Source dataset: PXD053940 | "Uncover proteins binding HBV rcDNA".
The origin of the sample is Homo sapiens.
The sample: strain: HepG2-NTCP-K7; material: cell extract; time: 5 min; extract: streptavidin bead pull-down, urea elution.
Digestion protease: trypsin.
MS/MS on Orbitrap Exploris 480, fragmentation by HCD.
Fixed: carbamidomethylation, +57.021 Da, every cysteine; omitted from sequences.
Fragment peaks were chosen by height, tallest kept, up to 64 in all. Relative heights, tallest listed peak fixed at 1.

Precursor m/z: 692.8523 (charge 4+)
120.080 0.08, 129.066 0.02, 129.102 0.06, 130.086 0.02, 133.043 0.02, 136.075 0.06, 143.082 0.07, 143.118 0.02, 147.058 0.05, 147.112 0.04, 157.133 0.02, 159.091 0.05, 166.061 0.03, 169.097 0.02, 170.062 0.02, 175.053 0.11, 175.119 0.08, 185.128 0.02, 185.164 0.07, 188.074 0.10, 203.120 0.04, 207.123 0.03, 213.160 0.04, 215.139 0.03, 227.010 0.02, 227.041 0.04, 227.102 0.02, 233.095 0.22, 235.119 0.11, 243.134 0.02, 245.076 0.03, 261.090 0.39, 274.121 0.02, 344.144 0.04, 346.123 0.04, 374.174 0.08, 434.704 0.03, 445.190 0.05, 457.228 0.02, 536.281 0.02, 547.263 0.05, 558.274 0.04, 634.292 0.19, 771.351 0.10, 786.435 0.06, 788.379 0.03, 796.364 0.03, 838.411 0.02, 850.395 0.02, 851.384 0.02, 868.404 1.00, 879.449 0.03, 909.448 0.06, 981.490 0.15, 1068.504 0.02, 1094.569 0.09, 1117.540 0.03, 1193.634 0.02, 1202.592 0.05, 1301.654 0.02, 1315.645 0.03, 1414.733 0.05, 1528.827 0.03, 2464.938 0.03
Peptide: MEIVDHALHALTDEVIIPHSGWER
Est. probability: 0.99
Competing matches: none close
Formula: C123H190N34O37S
Calculated mass: 2767.3752 Da
Explained intensity: 72%
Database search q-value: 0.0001
From protein: Catenin delta-1 (CTNND1, O60716)
Residues: 487-510
Organism: Homo sapiens
Precursor neutral mass: 2767.380 Da
Order taken from the database: M1-E2, V4-A7, H9-A10, L11-E14, G21-E23
What each peak is: 157.133 is int. AL-CO, 159.091 is imm(W), 175.119 is y1, 185.128 is int. AL, 185.164 is int. IV-CO, 207.123 is int. PH-CO, 213.160 is int. IV, 215.139 is int. LT, 233.095 is a2, 235.119 is int. PH, 243.134 is int. EI, 245.076 is int. DE, 261.090 is b2, 344.144 is int. DEV, 346.123 is int. TDE, 374.174 is b3, 434.704 is y7^2+, 445.190 is int. TDEV, 457.228 is int. EIVD, 547.263 is y4, 634.292 is y5, 771.351 is y6, 788.379 is b14^2+, 796.364 is b7, 850.395 is y7-H2O, 851.384 is y7-NH3, 868.404 is y7, 909.448 is b8, 981.490 is y8, 1094.569 is y9, 1117.540 is b10, 1193.634 is y10